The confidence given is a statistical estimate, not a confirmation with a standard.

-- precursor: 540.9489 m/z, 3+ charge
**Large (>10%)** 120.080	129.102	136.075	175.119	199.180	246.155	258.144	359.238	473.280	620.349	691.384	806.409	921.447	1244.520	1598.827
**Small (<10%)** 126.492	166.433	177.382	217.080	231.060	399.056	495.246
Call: TDISGLIDDAFNLAR (0.90)
Modified residues: none
Calculated mass: 1619.8155 Da
Precursor error: +5.8 ppm
Explained intensity: 71%
Cleavages seen: 8 of 14
Source protein: Aminopeptidase (TRIADDRAFT_35766, B3RU54)
Position in protein: 613-627
Fragment matches:
* 120.08 = imm F
* 175.12 = y1
* 217.08 = b2
* 231.06 = int. DD
* 246.16 = y2
* 258.14 = int. ISG
* 359.24 = y3
* 473.28 = y4
* 620.35 = y5
* 691.38 = y6
* 806.41 = y7

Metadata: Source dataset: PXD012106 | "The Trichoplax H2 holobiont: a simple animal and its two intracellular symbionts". Species: Trichoplax sp. H2. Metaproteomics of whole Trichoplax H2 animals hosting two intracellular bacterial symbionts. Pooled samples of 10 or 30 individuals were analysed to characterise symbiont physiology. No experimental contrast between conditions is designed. Sample details: material: whole animals. Peptides were generated by digestion with trypsin. Recorded with HCD fragmentation (instrument: Q Exactive).